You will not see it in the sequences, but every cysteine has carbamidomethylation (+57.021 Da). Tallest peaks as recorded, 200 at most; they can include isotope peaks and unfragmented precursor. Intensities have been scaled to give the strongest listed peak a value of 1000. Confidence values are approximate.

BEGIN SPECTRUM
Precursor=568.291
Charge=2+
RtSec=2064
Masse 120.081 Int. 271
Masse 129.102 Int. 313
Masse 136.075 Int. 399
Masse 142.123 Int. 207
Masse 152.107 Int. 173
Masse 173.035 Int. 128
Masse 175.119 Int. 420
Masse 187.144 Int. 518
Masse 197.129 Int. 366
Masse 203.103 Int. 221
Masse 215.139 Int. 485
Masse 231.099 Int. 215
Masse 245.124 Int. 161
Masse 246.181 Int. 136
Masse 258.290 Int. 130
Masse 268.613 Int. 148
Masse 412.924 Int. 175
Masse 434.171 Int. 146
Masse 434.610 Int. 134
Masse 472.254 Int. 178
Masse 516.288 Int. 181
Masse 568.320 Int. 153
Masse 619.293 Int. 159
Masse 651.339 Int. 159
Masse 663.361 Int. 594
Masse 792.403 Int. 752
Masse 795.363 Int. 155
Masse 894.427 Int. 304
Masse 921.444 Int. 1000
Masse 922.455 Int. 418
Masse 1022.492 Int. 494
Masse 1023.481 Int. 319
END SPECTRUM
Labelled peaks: [(175.119, "y1 +R"), (516.288, "y4 +QNV"), (663.361, "y5 +F"), (792.403, "y6 +E"), (921.444, "y7 +E"), (1022.492, "y8 +T"), (215.139, "b2 +LT"), (197.129, "b2-H2O"), (187.144, "a2"), (203.103, "int. TE-CO"), (231.099, "int. TE"), (120.081, "Imm-F"), (922.455, "y7 13C")]
Suggested sequence: LTEEFQNVR
Confidence: very high, 99%
Runners-up: none found
Mods: none | Formula: C49H78N14O17 | Monoisotopic mass: 1134.5669 Da | Intensity explained: 62% | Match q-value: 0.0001 | From protein: rRNA methyltransferase 2, mitochondrial (MRM2, Q9UI43) | Residues: 208-216

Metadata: Species sampled: Homo sapiens. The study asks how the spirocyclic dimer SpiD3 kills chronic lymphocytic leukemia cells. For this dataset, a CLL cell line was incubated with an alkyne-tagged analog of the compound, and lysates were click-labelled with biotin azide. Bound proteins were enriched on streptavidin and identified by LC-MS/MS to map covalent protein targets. Sample details: strain: OSU-CLL; material: cells; treatment: alkyne-tagged analog 19; time: 2 h; extract: click-chemistry biotin azide streptavidin pull-down, tryptic digest. enzyme=trypsin. Instrument: Orbitrap Fusion Lumos, HCD.